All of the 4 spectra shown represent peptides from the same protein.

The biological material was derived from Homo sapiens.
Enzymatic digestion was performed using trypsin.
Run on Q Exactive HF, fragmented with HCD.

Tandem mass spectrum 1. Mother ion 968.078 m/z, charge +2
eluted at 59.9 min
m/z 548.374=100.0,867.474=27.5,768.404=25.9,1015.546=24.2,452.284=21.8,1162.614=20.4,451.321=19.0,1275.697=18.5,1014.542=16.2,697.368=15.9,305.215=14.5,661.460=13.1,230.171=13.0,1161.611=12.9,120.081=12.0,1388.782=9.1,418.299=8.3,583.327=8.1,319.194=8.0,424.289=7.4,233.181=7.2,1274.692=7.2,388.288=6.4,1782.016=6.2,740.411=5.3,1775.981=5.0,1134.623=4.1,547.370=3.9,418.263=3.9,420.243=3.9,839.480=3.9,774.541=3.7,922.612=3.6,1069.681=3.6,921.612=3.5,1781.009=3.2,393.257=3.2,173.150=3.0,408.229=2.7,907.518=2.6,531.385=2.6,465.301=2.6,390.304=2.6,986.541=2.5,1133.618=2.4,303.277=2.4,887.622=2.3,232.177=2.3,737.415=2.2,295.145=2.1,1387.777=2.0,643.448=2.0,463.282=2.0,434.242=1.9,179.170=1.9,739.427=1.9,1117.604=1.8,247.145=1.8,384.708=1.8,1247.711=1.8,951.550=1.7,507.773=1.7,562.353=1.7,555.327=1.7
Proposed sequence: [+304.2071]-FMNAVFFLLPK[+304.2071]
Match probability: 99%
Peaks accounted for:
m/z 548.374=100.0 y2,867.474=27.5 b5,768.404=25.9 b4,1015.546=24.2 none,452.284=21.8 b1,1162.614=20.4 none,451.321=19.0 y1,1275.697=18.5 none,1014.542=16.2 b6,697.368=15.9 b3,305.215=14.5 cleaved tag,661.460=13.1 y3,230.171=13.0 none,1161.611=12.9 b7,120.081=12.0 imm(F),1388.782=9.1 none,418.299=8.3 none,583.327=8.1 b2,319.194=8.0 none,424.289=7.4 a1,233.181=7.2 none,1274.692=7.2 b8,388.288=6.4 none,1782.016=6.2 none,740.411=5.3 a4,1775.981=5.0 none,1134.623=4.1 none,547.370=3.9 none,418.263=3.9 none,420.243=3.9 none,839.480=3.9 a5,774.541=3.7 y4,922.612=3.6 y5 iso1,1069.681=3.6 none,921.612=3.5 y5,1781.009=3.2 none,393.257=3.2 none,173.150=3.0 none,408.229=2.7 internal FFL,907.518=2.6 none,531.385=2.6 none,465.301=2.6 none,390.304=2.6 none,986.541=2.5 a6,1133.618=2.4 a7,303.277=2.4 none,887.622=2.3 none,232.177=2.3 none,737.415=2.2 none,295.145=2.1 internal FF,1387.777=2.0 b9,643.448=2.0 y3-H2O,463.282=2.0 none,434.242=1.9 none,179.170=1.9 none,739.427=1.9 none,1117.604=1.8 none,247.145=1.8 internal VF,384.708=1.8 none,1247.711=1.8 none,951.550=1.7 none,507.773=1.7 none,562.353=1.7 none,555.327=1.7 a2

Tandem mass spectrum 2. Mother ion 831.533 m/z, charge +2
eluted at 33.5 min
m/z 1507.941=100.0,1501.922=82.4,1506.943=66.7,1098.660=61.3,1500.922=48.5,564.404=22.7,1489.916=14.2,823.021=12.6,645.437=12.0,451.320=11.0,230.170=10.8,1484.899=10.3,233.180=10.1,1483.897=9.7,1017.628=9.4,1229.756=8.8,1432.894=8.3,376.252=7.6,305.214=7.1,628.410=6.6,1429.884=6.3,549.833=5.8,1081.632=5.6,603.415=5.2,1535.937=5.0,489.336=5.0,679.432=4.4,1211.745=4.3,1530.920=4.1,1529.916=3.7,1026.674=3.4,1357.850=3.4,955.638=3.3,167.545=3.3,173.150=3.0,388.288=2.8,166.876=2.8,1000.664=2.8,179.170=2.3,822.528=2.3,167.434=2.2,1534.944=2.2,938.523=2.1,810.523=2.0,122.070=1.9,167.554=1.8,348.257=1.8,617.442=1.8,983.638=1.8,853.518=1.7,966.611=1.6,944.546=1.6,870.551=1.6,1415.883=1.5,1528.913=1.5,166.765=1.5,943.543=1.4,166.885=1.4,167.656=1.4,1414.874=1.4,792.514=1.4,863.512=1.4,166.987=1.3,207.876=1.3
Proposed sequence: [+304.2071]-AIRPQIDLK[+304.2071]
Match probability: 99%
Peaks accounted for:
m/z 1507.941=100.0 none,1501.922=82.4 none,1506.943=66.7 none,1098.660=61.3 b7,1500.922=48.5 none,564.404=22.7 y2,1489.916=14.2 none,823.021=12.6 parent-NH3++,645.437=12.0 b3,451.320=11.0 y1,230.170=10.8 none,1484.899=10.3 none,233.180=10.1 none,1483.897=9.7 none,1017.628=9.4 y6,1229.756=8.8 none,1432.894=8.3 none,376.252=7.6 b1,305.214=7.1 cleaved tag,628.410=6.6 b3-NH3,1429.884=6.3 none,549.833=5.8 b7++,1081.632=5.6 b7-NH3,603.415=5.2 none,1535.937=5.0 none,489.336=5.0 b2,679.432=4.4 y3,1211.745=4.3 b8,1530.920=4.1 none,1529.916=3.7 none,1026.674=3.4 none,1357.850=3.4 none,955.638=3.3 a6,167.545=3.3 none,173.150=3.0 none,388.288=2.8 none,166.876=2.8 none,1000.664=2.8 none,179.170=2.3 none,822.528=2.3 parent-H2O++,167.434=2.2 none,1534.944=2.2 none,938.523=2.1 none,810.523=2.0 none,122.070=1.9 none,167.554=1.8 none,348.257=1.8 a1,617.442=1.8 a3,983.638=1.8 b6,853.518=1.7 b5-NH3,966.611=1.6 b6-NH3,944.546=1.6 none,870.551=1.6 b5,1415.883=1.5 none,1528.913=1.5 none,166.765=1.5 none,943.543=1.4 none,166.885=1.4 none,167.656=1.4 none,1414.874=1.4 none,792.514=1.4 y4,863.512=1.4 none,166.987=1.3 none,207.876=1.3 none

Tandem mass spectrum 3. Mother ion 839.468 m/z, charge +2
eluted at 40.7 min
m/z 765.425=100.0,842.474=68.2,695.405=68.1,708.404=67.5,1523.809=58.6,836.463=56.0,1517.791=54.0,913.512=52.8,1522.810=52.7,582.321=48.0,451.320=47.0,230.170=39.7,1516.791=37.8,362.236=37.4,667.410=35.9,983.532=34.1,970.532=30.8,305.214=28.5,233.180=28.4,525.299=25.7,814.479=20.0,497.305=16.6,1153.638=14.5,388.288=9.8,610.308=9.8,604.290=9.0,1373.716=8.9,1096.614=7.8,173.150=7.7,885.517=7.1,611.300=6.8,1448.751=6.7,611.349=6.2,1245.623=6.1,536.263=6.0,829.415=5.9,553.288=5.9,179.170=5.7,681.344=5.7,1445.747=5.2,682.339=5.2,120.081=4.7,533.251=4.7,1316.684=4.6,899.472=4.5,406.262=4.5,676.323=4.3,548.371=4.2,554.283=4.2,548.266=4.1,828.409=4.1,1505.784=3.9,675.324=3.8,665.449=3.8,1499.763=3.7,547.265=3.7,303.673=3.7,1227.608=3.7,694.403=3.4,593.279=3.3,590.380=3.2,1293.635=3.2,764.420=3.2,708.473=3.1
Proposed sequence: [+304.2071]-GYGLFAGPC[+57.0215]K[+304.2071]
Match probability: 99%
Peaks accounted for:
m/z 765.425=100.0 y4,842.474=68.2 b5,695.405=68.1 b4,708.404=67.5 y3,1523.809=58.6 none,836.463=56.0 y5,1517.791=54.0 none,913.512=52.8 b6,1522.810=52.7 none,582.321=48.0 b3,451.320=47.0 y1,230.170=39.7 none,1516.791=37.8 none,362.236=37.4 b1,667.410=35.9 a4,983.532=34.1 y6,970.532=30.8 b7,305.214=28.5 cleaved tag,233.180=28.4 none,525.299=25.7 b2,814.479=20.0 a5,497.305=16.6 a2,1153.638=14.5 y8,388.288=9.8 none,610.308=9.8 none,604.290=9.0 none,1373.716=8.9 none,1096.614=7.8 y7,173.150=7.7 none,885.517=7.1 a6,611.300=6.8 none,1448.751=6.7 none,611.349=6.2 y2,1245.623=6.1 none,536.263=6.0 none,829.415=5.9 none,553.288=5.9 none,179.170=5.7 none,681.344=5.7 none,1445.747=5.2 none,682.339=5.2 none,120.081=4.7 imm(F),533.251=4.7 none,1316.684=4.6 none,899.472=4.5 none,406.262=4.5 none,676.323=4.3 none,548.371=4.2 none,554.283=4.2 none,548.266=4.1 none,828.409=4.1 none,1505.784=3.9 none,675.324=3.8 none,665.449=3.8 none,1499.763=3.7 none,547.265=3.7 none,303.673=3.7 none,1227.608=3.7 b9,694.403=3.4 none,593.279=3.3 none,590.380=3.2 none,1293.635=3.2 none,764.420=3.2 none,708.473=3.1 none

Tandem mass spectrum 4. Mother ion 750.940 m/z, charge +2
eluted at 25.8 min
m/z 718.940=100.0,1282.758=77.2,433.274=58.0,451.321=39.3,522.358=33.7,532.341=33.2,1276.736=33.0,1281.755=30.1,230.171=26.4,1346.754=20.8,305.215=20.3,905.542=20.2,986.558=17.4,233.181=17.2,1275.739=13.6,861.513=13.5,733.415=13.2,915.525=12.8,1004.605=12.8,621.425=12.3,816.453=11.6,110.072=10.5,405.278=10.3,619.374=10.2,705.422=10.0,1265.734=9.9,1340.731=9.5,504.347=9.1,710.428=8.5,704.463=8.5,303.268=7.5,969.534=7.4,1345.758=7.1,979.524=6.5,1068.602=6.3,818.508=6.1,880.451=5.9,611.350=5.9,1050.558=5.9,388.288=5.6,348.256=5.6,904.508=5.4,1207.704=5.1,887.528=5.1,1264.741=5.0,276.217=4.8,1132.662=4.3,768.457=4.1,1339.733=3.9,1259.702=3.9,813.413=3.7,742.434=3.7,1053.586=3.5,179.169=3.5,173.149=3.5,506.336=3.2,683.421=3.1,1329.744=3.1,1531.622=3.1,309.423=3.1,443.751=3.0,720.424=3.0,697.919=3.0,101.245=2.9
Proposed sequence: [+304.2071]-QVSNM[+15.9949]VAK[+304.2071]
Match probability: 99%
Peaks accounted for:
m/z 718.940=100.0 parent-CH4SO++,1282.758=77.2 none,433.274=58.0 b1,451.321=39.3 y1,522.358=33.7 y2,532.341=33.2 b2,1276.736=33.0 none,1281.755=30.1 none,230.171=26.4 none,1346.754=20.8 none,305.215=20.3 cleaved tag,905.542=20.2 y6-CH4SO,986.558=17.4 b7-CH4SO,233.181=17.2 none,1275.739=13.6 none,861.513=13.5 none,733.415=13.2 b4,915.525=12.8 b6-CH4SO,1004.605=12.8 y7-CH4SO,621.425=12.3 y3,816.453=11.6 b5-CH4SO,110.072=10.5 none,405.278=10.3 a1,619.374=10.2 b3,705.422=10.0 a4,1265.734=9.9 none,1340.731=9.5 none,504.347=9.1 a2,710.428=8.5 none,704.463=8.5 y4-CH4SO,303.268=7.5 none,969.534=7.4 y6,1345.758=7.1 none,979.524=6.5 b6,1068.602=6.3 y7,818.508=6.1 y5-CH4SO,880.451=5.9 b5,611.350=5.9 none,1050.558=5.9 b7,388.288=5.6 none,348.256=5.6 none,904.508=5.4 none,1207.704=5.1 none,887.528=5.1 none,1264.741=5.0 none,276.217=4.8 none,1132.662=4.3 none,768.457=4.1 y4,1339.733=3.9 none,1259.702=3.9 none,813.413=3.7 none,742.434=3.7 parent-NH3++,1053.586=3.5 none,179.169=3.5 none,173.149=3.5 none,506.336=3.2 none,683.421=3.1 none,1329.744=3.1 none,1531.622=3.1 none,309.423=3.1 none,443.751=3.0 none,720.424=3.0 none,697.919=3.0 none,101.245=2.9 none

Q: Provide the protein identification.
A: DNA-dependent protein kinase catalytic subunit (PRKDC, P78527).